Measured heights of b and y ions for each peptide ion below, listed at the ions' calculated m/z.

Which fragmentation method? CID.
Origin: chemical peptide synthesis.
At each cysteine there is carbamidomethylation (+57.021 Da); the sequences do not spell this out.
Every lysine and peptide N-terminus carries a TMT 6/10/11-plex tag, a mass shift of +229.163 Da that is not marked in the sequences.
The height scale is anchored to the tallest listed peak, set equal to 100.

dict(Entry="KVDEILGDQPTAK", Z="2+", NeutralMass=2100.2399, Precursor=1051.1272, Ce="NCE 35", m_z=[376.276,447.313,548.361,586.348,587.428,645.413,664.895,686.497,728.924,757.917,773.472,801.523,827.974,863.493,888.499,930.566,945.520,1043.650,1058.604,1156.734,1171.688,1213.756,1300.731,1328.783,1415.758,1456.841,1514.826,1654.942,1725.979], rel_int=[11,7,4,1,10,22,6,6,3,11,37,48,2,3,4,13,16,2,5,16,8,5,28,100,6,20,9,3,7], ion=["y1+","y2+","y3+","y9++","b1+","y4+","b8++","b2+","b9++","y12++","y5+","b3+","b11++","b12++","y6+","b4+","y7+","b5+","y8+","b6+","y9+","b7+","y10+","b8+","y11+","b9+","y12+","b11+","b12+"])

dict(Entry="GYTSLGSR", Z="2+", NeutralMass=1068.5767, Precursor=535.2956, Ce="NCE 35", m_z=[175.119,260.148,262.151,287.192,310.672,319.172,392.203,432.257,450.255,519.289,551.303,620.336,638.335,751.419,783.400,808.440,895.472], rel_int=[19,2,2,6,2,100,1,4,11,10,10,18,26,84,9,28,31], ion=["y1+","y5++","y2+","b1+","y6++","y3+","y7++","y4+","b2+","y5+","b3+","y6+","b4+","b5+","y7+","b6+","b7+"])

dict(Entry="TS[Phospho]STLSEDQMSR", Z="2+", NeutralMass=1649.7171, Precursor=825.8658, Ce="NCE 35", m_z=[331.218,383.163,393.191,426.679,483.221,498.216,521.250,533.745,577.261,585.248,636.277,660.760,686.296,765.320,799.380,852.352,886.412,965.436,1015.455,1066.483,1130.482,1153.515,1258.540,1320.514,1476.613], rel_int=[11,2,12,4,4,14,100,4,3,9,26,13,9,28,31,36,4,19,15,17,57,63,9,3,7], ion=["b1+","y6++","y3+","y7++","y8++","b2+","y4+","y9++","y10++","b3+","y5+","y11++","b4+","y6+","b5+","y7+","b6+","y8+","b7+","y9+","b8+","y10+","b9+","y11+","b11+"])

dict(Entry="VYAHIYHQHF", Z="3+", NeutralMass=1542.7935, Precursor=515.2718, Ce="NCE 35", m_z=[166.086,284.635,303.145,329.239,350.703,366.167,407.245,422.709,431.204,488.776,491.238,492.302,557.306,563.339,568.263,608.288,621.335,689.865,700.398,731.326,813.482,844.410,976.545], rel_int=[9,1,15,6,100,4,43,36,18,27,10,22,16,51,16,1,88,43,36,51,4,18,6], ion=["y1+","y4++","y2+","b1+","b4++","y5++","b5++","y6++","y3+","b6++","y7++","b2+","b7++","b3+","y4+","y9++","b8++","b9++","b4+","y5+","b5+","y6+","b6+"])